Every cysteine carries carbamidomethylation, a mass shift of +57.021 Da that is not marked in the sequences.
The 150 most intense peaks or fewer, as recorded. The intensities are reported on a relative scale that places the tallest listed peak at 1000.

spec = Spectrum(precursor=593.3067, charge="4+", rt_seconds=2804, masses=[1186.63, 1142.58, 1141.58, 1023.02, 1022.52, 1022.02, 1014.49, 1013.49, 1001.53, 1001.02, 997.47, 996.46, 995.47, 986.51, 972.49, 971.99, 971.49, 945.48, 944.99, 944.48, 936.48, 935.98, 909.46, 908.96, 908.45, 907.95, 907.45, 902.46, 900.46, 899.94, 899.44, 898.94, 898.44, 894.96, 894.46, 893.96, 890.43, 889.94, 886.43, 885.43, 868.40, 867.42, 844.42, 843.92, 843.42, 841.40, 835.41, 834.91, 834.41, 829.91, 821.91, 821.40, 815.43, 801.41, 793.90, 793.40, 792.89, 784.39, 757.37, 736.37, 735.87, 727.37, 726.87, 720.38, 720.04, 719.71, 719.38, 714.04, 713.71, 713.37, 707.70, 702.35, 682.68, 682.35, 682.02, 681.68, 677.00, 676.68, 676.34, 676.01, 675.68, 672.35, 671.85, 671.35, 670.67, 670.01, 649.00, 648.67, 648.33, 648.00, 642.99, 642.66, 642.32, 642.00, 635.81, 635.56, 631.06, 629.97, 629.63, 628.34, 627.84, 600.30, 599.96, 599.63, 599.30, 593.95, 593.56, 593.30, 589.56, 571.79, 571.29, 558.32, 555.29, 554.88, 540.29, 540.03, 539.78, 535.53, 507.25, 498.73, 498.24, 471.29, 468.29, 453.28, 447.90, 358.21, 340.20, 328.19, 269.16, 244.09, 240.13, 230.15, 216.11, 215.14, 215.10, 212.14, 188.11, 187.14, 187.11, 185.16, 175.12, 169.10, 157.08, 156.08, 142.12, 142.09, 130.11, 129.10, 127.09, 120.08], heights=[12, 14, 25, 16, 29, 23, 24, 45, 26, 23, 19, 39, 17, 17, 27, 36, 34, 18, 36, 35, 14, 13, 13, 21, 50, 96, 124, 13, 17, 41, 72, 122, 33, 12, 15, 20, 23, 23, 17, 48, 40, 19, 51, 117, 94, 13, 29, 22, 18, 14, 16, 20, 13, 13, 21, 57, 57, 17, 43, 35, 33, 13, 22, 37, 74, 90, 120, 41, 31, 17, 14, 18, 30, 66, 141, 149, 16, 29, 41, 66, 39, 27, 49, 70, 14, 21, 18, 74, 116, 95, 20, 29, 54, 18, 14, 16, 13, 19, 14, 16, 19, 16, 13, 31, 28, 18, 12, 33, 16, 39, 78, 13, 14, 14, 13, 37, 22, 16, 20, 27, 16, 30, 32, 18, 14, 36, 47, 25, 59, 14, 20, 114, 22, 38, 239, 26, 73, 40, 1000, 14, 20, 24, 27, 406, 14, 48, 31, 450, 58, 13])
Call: DVITKQTNESLKQQCEKALH [almost certain, 99%]
Precursor error: -1.4 ppm | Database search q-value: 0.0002 | Source protein: Disks large homolog 5 (LOC113497825, A0A7E5VZ57) | Species: Trichoplusia ni | Measured neutral mass: 2369.198 Da | Order not shown by the fragments: D1-V2, C15-E16
Explained peaks:
mz,ion
156.08,y1
269.16,y2
340.20,y3
468.29,y4
757.37,y6
885.43,y7
1013.49,y8
507.25,y8 2+
1141.58,y9
571.29,y9 2+
627.84,y10 2+
671.35,y11 2+
447.90,y11 3+
735.87,y12 2+
792.89,y13 2+
843.42,y14 2+
907.45,y15 2+
971.49,y16 2+
648.00,y16 3+
1022.02,y17 2+
681.68,y17 3+
719.38,y18 3+
539.78,y18 4+
215.10,b2
328.19,b3
867.42,y7-H2O
868.40,y7-NH3
995.47,y8-H2O
996.46,y8-NH3
498.24,y8-H2O 2+
498.73,y8-NH3 2+
726.87,y12-H2O 2+
784.39,y13-NH3 2+
834.41,y14-H2O 2+
834.91,y14-NH3 2+
898.44,y15-H2O 2+
898.94,y15-NH3 2+
187.11,a2
593.30,p 4+
187.14,internal IT-CO
212.14,internal TK-H2O
215.14,internal IT
230.15,internal TK
244.09,internal NE
358.21,internal TKQ
471.29,internal ITKQ
157.08,y1 M+1
188.11,a2 M+1
216.11,b2 M+1
540.03,y18 4+ M+1
540.29,y18 4+ M+2
571.79,y9 2+ M+1
628.34,y10 2+ M+1
648.33,y16 3+ M+1
648.67,y16 3+ M+2
649.00,y16 3+ M+3
671.85,y11 2+ M+1
672.35,y11 2+ M+2
682.02,y17 3+ M+1
682.35,y17 3+ M+2
682.68,y17 3+ M+3
719.71,y18 3+ M+1
720.04,y18 3+ M+2
720.38,y18 3+ M+3
727.37,y12-H2O 2+ M+1
736.37,y12 2+ M+1
793.40,y13 2+ M+1
793.90,y13 2+ M+2
835.41,y14-NH3 2+ M+1
843.92,y14 2+ M+1
844.42,y14 2+ M+2
886.43,y7 M+1
899.44,y15-NH3 2+ M+1
899.94,y15-NH3 2+ M+2
907.95,y15 2+ M+1
908.45,y15 2+ M+2
908.96,y15 2+ M+3
971.99,y16 2+ M+1
972.49,y16 2+ M+2
1014.49,y8 M+1
1022.52,y17 2+ M+1
1023.02,y17 2+ M+2
1142.58,y9 M+1

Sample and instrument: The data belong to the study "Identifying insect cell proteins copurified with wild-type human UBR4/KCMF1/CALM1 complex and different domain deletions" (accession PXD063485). The origin of the sample is Trichoplusia ni. Proteins were digested with Asp-N. Mass spectrometer Orbitrap Exploris 480, fragmentation HCD.